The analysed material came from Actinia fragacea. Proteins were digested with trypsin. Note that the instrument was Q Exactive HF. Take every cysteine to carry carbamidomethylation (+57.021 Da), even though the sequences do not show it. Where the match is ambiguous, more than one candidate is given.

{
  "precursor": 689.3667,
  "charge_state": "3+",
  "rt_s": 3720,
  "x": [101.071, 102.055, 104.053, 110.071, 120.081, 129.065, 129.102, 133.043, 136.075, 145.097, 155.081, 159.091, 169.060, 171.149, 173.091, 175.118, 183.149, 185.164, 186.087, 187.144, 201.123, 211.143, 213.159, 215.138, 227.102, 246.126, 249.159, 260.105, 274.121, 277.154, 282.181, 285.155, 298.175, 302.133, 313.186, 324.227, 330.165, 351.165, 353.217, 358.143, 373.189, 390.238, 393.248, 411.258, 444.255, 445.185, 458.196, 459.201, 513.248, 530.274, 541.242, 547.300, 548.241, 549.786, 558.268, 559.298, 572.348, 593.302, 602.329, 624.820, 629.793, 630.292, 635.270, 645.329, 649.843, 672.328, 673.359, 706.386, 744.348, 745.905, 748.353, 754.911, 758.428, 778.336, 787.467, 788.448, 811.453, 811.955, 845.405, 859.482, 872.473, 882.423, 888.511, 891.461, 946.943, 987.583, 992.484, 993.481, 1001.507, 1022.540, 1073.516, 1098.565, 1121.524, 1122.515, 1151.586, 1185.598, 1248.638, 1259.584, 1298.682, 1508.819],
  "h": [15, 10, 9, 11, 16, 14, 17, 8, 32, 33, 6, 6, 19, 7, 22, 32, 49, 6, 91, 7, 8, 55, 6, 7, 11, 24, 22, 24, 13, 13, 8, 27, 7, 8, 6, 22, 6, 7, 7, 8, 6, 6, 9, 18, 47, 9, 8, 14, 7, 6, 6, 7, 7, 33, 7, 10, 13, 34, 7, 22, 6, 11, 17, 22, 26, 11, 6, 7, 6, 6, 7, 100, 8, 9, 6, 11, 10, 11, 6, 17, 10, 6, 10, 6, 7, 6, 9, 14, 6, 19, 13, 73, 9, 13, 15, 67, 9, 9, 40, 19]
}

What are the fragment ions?
m/z 175.12: y1
m/z 444.26: y4
m/z 572.35: y5
m/z 758.43: y6
m/z 872.47: y7
m/z 1001.51: y8
m/z 1098.57: y9
m/z 549.79: y9^2
m/z 1185.60: y10
m/z 593.30: y10^2
m/z 1298.68: y11
m/z 649.84: y11^2
m/z 706.39: y12^2
m/z 1508.82: y13
m/z 754.91: y13^2
m/z 811.45: y14^2
m/z 891.46: y15^2
m/z 186.09: b2
m/z 285.16: b3
m/z 445.19: b4
m/z 558.27: b5
m/z 745.91: y13-H2O^2
m/z 169.06: b2-NH3
m/z 541.24: b5-NH3
m/z 530.27: a5
m/z 145.10: int AT-CO
m/z 155.08: int AT-H2O
m/z 173.09: int AT
m/z 183.15: int LP-CO
m/z 201.12: int IS
m/z 211.14: int LP
m/z 227.10: int PE
m/z 246.13: int CL-CO
m/z 260.11: int VC
m/z 274.12: int CL
m/z 298.18: int ISP
m/z 324.23: int LPI
m/z 373.19: int VCL
m/z 411.26: int PIIS
m/z 101.07: imm(Q)
m/z 102.06: imm(E)
m/z 133.04: imm(C(cam))
m/z 159.09: imm(W)
m/z 811.96: y14^2 M+1

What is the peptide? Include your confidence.
GQVCLPIISPENWKPATR - 0.99

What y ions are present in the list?
y1, y4, y5, y6, y7, y8, y9, y10, y11, y12, y13, y14 and y15.

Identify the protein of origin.
E2 ubiquitin-conjugating enzyme (LOC116296149, A0A6P8I5F4, Actinia tenebrosa), residues 116 to 133.